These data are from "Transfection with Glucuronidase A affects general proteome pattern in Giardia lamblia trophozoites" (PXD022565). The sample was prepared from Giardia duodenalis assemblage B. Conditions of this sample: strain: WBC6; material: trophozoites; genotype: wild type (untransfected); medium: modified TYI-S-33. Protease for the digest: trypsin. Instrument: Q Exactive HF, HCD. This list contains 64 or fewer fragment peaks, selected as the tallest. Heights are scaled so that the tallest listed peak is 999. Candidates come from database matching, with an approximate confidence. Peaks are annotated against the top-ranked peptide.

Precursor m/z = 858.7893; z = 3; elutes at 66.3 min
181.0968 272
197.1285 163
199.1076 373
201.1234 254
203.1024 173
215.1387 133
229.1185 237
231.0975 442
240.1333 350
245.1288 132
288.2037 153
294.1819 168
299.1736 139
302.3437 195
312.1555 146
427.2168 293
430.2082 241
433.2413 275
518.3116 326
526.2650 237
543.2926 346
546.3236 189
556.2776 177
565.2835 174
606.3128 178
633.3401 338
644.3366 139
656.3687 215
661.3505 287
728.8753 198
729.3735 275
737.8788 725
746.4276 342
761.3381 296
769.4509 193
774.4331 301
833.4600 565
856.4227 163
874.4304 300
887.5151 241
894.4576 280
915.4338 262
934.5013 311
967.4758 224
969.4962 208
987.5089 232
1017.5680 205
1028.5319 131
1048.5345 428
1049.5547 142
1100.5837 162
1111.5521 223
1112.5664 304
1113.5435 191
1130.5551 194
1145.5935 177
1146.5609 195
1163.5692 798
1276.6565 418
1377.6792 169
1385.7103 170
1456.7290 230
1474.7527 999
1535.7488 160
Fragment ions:
  1474.7527 y13
  1163.5692 y10
  737.8788 y13^2
  833.4600 y7
  231.0975 b2
  1048.5345 y9
  1276.6565 y11
  199.1076 internal TP
  543.2926 internal PFANI
  746.4276 y6
  633.3401 y5
  518.3116 y4
  934.5013 y8
  874.4304 b8
  761.3381 b7
  427.2168 internal PTID
  729.3735 y13-NH3^2
  181.0968 internal TP-H2O
  201.1234 internal SL
  430.2082 internal PFAN
  229.1185 internal ID
  987.5089 b9
  1456.7290 y13-H2O
  969.4962 b9-H2O
  728.8753 y13-H2O^2
  1146.5609 y10-NH3
  203.1024 a2
  1377.6792 y12
  197.1285 internal TI-H2O
  856.4227 b8-H2O
  1100.5837 b10
  288.2037 y2
  299.1736 internal ANI
  215.1387 internal TI
  245.1288 internal PF
Assignment: TETPFANILIPTIDNTSLDMVLR (prob. 99%)
Elemental formula: C114H188N28O37S | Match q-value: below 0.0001 | From protein: Dynein heavy chain/ gamma chain/ flagellar outer arm (QR46_1242, A0A132NXF1) | Residues: 508-530 | Taxon: Giardia duodenalis | Measured neutral mass: 2573.346 Da